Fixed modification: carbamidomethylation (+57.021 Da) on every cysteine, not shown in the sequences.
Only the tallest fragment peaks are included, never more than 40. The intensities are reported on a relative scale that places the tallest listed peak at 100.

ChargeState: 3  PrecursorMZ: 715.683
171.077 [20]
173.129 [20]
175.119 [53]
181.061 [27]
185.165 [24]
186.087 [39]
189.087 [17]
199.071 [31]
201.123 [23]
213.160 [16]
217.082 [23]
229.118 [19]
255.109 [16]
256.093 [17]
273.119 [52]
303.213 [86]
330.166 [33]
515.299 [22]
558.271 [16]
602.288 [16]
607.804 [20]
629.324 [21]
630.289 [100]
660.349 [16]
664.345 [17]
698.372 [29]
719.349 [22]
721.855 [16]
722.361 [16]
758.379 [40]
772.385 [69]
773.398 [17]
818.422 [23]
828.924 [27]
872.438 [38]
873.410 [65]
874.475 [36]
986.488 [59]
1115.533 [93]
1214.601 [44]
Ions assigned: {"175.119": "y(1) +R", "303.213": "y(2) +K", "515.299": "y(4) +PD", "758.379": "y(6) +EN", "873.410": "y(7) +D", "986.488": "y(8) +L", "1115.533": "y(9) +E", "558.271": "y(9)++", "1214.601": "y(10) +V", "607.804": "y(10)++", "664.345": "y(11)++ +L", "721.855": "y(12)++ +D", "772.385": "y(13)++ +T", "828.924": "y(14)++ +L", "872.438": "y(15)++ +S", "217.082": "b(2) +ES", "199.071": "b(2)-H2O", "256.093": "b(3)-H2O", "189.087": "a(2)", "173.129": "int(SL-CO)", "185.165": "int(LV-CO)", "186.087": "int(GQ)", "201.123": "int(SL)", "213.160": "int(LV)", "229.118": "int(DL)", "255.109": "int(SGQ-H2O)", "273.119": "int(SGQ)", "330.166": "int(LTD)", "722.361": "y(12)++ 13C"}
Ranked matches: {"ESGQSLTDLVELDENPDKR": 0.99}
Mods: none
Calculated mass: 2144.0233 Da
Matched intensity: 76%
Protein's organism: Frankia alni
Precursor neutral mass: 2144.027 Da

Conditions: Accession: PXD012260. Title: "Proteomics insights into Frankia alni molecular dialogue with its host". Derived from Frankia alni ACN14a. Proteomic profiling of the nitrogen-fixing actinobacterium Frankia alni ACN14a to define proteins involved in its molecular dialogue with its actinorhizal plant host. Proteins were cut into peptides with trypsin. The measurements were made on Q Exactive.